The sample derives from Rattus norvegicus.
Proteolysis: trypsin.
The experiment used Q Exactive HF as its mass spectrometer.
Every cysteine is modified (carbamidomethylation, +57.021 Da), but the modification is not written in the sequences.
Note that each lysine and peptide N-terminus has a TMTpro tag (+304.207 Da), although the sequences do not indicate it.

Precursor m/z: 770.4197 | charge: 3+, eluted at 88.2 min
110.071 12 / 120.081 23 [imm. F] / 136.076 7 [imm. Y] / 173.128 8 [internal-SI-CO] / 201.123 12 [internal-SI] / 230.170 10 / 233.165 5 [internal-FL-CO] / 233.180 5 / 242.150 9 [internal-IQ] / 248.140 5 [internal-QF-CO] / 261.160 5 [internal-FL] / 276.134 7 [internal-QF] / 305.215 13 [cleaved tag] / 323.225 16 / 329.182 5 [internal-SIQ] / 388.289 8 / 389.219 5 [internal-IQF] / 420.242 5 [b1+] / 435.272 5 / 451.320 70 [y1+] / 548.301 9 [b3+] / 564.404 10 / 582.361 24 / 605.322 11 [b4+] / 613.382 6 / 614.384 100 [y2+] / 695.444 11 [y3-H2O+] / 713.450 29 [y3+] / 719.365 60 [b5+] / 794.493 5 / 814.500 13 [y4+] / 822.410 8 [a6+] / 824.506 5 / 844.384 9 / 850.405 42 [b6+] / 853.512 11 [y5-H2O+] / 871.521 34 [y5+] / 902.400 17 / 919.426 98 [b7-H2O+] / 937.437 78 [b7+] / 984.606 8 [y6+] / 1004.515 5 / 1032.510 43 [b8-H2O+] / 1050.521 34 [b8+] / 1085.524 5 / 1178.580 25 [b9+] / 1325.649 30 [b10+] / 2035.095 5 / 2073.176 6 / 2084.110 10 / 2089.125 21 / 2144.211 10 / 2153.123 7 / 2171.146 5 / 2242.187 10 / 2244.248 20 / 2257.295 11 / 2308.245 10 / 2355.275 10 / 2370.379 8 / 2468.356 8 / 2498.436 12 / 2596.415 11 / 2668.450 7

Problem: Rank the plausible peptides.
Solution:
1) DAGGNMSIQFLGTVYK (99%)

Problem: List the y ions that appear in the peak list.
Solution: y1, y2, y3, y4, y5 and y6.

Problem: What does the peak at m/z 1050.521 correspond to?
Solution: At m/z 1050.521: b8+, corresponding to the first 8 residues (DAGGNMSI), charge 1+.

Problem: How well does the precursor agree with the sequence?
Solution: -0.4 ppm, based on a calculated m/z of 770.4200.